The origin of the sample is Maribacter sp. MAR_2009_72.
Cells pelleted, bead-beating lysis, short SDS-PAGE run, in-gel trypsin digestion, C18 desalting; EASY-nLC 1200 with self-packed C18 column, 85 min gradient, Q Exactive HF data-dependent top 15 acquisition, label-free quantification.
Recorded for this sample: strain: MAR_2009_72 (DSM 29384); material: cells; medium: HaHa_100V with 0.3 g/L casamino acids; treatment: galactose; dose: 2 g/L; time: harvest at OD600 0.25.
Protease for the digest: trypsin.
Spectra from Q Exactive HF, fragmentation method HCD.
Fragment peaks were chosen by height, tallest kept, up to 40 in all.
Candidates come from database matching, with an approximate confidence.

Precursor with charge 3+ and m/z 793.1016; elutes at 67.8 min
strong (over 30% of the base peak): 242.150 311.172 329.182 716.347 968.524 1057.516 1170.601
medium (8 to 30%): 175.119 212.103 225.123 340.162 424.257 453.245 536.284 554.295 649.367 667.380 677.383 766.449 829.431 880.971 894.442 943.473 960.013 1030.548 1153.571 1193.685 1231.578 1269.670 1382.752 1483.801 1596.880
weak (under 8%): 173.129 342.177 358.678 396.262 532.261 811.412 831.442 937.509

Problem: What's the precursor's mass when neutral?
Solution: Take the m/z, subtract 1.00728, multiply what remains by 3, and you get 2376.283 Da.

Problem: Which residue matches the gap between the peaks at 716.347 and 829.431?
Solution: A difference of 113.084 is observed; it matches leucine or isoleucine (L/I), residue mass 113.084.

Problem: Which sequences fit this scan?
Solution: LQSIPNQLTLVINNLPSGYHR - high

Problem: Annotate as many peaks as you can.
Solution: y6 (716.347), b2 (242.150), b3-H2O (311.172), y10 (1170.601), y9 (1057.516), y17^2 (968.524), b3 (329.182), y11 (1269.670), int PNQ (340.162), y13 (1483.801), b4-H2O (424.257), b2-NH3 (225.123), y8 (943.473), y7 (829.431), int IPNQ (453.245), y12 (1382.752), y1 (175.119), y17-NH3^2 (960.013), int PNQLTL (667.380), int PNQLT (554.295), y10-NH3 (1153.571), y14 (1596.880), int PN (212.103), int INN (342.177), y6^2 (358.678), y4 (532.261)